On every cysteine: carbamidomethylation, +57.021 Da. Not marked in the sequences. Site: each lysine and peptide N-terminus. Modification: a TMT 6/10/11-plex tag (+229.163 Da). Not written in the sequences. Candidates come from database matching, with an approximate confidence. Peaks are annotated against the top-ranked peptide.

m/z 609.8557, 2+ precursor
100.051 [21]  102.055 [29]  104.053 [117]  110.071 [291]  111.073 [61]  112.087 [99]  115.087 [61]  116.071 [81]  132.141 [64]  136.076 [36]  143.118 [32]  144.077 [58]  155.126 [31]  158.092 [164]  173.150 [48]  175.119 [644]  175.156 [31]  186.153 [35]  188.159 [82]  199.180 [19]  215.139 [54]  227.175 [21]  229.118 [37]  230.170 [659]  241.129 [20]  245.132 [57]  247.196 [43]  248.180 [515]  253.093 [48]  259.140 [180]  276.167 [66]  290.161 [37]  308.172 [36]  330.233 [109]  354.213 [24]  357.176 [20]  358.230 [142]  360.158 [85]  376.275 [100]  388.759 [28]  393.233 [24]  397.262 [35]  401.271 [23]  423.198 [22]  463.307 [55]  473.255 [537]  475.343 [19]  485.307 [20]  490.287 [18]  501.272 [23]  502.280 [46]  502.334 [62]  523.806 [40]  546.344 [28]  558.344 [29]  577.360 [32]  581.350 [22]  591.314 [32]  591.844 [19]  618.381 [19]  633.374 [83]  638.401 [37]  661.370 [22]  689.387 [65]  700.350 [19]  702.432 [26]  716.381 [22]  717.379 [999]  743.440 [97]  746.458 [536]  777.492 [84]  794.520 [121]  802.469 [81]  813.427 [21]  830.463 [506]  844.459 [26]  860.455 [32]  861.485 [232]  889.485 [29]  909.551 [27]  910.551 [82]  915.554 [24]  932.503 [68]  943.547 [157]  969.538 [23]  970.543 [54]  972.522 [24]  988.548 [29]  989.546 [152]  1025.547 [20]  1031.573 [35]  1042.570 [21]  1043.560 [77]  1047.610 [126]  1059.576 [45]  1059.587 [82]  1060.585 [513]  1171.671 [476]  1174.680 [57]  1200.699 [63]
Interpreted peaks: 717.38 b4; 230.17 whole tag; 175.12 y1; 473.26 b2; 746.46 y6; 830.46 b5; 861.49 y7; 259.14 y2-NH3; 158.09 y1-NH3; 943.55 b6; 358.23 b1; 104.05 M immonium; 330.23 a1; 112.09 R-NH3 immonium; 360.16 internal-DLM; 633.37 y5; 802.47 a5; 276.17 y2; 689.39 a4; 502.33 y4; 245.13 internal-LM; 215.14 internal-LT; 229.12 internal-DL; 558.34 a3; 844.46 y7-NH3; 915.55 a6; 227.18 internal-IL; 485.31 y4-NH3; 700.35 b4-NH3; 199.18 internal-IL-CO
Peptide matches:
1) QDLMILTR: 99%
Mods: only the fixed ones
Precursor error: -3.0 ppm
Share of listed intensity explained: 55%
Bonds covered: 7 of 7
Taxon: Staphylococcus aureus
Measured neutral mass: 1217.697 Da
Order not fixed by the main ion series: none

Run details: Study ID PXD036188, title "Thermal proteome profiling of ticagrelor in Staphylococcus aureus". Origin (species): Staphylococcus aureus. Sample details: tmt mix: ticagrelor doses and temperatures (2D thermal proteome profiling). Digest: trypsin. Tandem mass spectra were obtained on Q Exactive.